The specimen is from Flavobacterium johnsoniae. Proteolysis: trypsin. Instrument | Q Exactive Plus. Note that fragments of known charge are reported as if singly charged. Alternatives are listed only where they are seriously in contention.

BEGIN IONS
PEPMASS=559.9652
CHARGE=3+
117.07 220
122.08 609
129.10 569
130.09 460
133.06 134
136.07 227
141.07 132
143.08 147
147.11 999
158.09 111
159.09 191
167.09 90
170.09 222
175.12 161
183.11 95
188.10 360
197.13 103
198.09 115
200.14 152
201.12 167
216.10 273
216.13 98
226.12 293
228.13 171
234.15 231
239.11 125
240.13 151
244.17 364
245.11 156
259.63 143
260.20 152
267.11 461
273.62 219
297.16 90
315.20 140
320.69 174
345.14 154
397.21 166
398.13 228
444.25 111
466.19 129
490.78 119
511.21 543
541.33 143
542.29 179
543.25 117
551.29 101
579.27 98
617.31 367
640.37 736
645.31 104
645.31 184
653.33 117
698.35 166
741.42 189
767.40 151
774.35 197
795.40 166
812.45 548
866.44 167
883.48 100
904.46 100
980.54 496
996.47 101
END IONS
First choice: [Carbamidomethyl]-SAEKPQPAAAPVETPK
Estimated confidence: 0.75
Identified fragments:
117.07 → a1
129.10 → y1-H2O
130.09 → y1-NH3
147.11 → y1
188.10 → a2
198.09 → b2-H2O
216.10 → b2
240.13 → PAA internal
244.17 → y2
297.16 → QPA internal
345.14 → b3
397.21 → APVE internal
490.78 → y10²⁺
698.35 → b6
741.42 → y7
795.40 → b7
812.45 → y8
866.44 → b8
883.48 → y9
980.54 → y10